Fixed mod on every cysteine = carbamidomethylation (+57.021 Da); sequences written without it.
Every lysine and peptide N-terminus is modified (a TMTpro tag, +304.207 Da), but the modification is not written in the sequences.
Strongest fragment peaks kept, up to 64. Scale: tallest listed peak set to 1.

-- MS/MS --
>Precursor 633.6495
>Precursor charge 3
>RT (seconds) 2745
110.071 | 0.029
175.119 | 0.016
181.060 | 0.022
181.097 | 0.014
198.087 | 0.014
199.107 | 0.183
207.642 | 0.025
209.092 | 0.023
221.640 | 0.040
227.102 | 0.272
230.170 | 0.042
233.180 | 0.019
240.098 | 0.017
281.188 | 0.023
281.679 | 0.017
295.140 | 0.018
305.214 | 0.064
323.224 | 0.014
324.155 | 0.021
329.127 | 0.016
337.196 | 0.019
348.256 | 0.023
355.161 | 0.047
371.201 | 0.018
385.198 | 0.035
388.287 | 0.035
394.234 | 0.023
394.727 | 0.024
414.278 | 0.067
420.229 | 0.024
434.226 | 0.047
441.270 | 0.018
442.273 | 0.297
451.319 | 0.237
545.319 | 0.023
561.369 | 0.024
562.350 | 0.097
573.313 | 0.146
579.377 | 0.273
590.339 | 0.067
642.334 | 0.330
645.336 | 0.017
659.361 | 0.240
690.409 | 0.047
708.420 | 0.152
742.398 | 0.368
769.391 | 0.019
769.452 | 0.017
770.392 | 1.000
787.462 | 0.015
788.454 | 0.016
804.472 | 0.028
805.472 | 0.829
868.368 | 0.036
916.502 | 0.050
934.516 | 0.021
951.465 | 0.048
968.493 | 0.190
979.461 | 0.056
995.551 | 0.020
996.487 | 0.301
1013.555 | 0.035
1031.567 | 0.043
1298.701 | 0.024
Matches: {"HMS[Phospho]QPEPEQK": "99%"}
Modified residues: phosphorylation on S3; Molecular formula: C66[13C]14H130N17[15N]4O27PS; Calculated mass: 1897.9254 Da; Error: +0.6 ppm; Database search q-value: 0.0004; Taxon: Rattus norvegicus; Precursor neutral mass: 1897.927 Da; Order taken from the database: S3-Q4
Fragment ions: {"110.071": "imm. H", "199.107": "int PE-28", "209.092": "int PE-18", "221.640": "b1^2+", "227.102": "int PE", "281.679": "y2-17^2+", "305.214": "cleaved tag", "324.155": "int PEP", "355.161": "int QPE", "394.234": "y4-18^2+", "394.727": "y4-17^2+", "414.278": "a1", "434.226": "b5-98^2+", "442.273": "b1", "451.319": "y1", "545.319": "a2", "561.369": "y2-18", "562.350": "y2-17", "573.313": "b2", "579.377": "y2", "642.334": "b3-98", "690.409": "y3-18", "708.420": "y3", "770.392": "b4-98", "787.462": "y4-18", "805.472": "y4", "868.368": "b4", "916.502": "y5-18", "934.516": "y5", "996.487": "b6-98", "1013.555": "y6-18", "1031.567": "y6"}

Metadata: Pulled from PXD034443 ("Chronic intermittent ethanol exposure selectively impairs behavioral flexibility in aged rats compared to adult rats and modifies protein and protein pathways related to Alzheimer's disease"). The sample derives from Rattus norvegicus. Experimental condition: material: hippocampus; time: aged (70 weeks old at start); extract: phosphopeptide enrichment; tmt mix: ethanol gavage and water gavage rats; fraction: 4. The peptides result from digestion with trypsin. What were the spectra measured on? Q Exactive HF.